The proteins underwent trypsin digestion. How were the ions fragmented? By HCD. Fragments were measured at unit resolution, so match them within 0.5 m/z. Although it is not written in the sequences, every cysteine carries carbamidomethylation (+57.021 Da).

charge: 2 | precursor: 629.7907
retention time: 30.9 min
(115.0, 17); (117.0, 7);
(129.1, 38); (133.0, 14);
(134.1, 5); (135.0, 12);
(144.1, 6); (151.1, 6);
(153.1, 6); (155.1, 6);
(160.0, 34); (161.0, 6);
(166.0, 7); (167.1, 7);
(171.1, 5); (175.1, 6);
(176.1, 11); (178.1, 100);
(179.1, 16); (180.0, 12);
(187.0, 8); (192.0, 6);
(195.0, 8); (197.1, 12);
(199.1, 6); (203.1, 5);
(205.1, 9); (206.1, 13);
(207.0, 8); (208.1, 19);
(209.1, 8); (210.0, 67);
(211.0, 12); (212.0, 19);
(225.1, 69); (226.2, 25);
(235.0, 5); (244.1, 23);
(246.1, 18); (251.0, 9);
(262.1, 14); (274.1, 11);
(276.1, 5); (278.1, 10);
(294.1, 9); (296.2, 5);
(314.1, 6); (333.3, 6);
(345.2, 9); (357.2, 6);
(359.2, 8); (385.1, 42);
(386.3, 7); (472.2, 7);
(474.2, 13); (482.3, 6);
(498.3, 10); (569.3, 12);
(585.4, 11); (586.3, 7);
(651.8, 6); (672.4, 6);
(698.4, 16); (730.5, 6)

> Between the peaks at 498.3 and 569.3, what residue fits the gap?
The gap comes to 71.0. The residue that fits is alanine (A), residue mass 71.0.

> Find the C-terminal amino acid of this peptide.
A = alanine.

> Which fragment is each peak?
y(2): 205.1
y(3): 333.3
b(2): 225.1
b(3): 385.1
b(4): 498.3
b(5): 569.3
b(6): 698.4
y(2)-H2O: 187.0
y(6)-H2O: 672.4
a(2): 197.1
a(3): 357.2
b(3) iso1: 386.3

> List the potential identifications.
#1 SHCIAEIDKDA, confident, 99%